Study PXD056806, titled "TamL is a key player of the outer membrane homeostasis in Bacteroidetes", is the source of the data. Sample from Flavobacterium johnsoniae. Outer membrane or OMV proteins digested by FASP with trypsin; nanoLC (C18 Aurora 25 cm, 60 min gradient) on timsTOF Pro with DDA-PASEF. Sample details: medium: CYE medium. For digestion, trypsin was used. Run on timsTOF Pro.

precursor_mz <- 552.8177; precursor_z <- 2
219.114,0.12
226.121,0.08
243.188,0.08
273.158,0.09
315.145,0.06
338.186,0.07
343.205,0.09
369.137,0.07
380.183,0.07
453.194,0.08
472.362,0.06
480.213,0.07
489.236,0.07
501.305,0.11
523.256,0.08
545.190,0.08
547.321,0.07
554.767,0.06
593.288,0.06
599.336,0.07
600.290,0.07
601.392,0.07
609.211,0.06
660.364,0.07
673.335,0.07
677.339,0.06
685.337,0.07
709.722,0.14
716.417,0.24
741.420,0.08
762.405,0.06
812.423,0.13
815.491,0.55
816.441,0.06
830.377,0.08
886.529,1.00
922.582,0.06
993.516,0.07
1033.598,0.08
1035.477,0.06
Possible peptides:
#1 AFAVDEVLIK, probability 99%
Modifications: none; Monoisotopic mass: 1103.6227 Da; Precursor error: -1.6 ppm; Matched intensity: 45%; Protein match: Uncharacterized protein (SAMN05444388_104280, A0A1M5MTA7); Position in protein: 127-136; Order not fixed by the main ion series: E6-K10
Identified fragments: 219.11: b2 | 601.39: y5 | 716.42: y6 | 815.49: y7 | 886.53: y8 | 1033.60: y9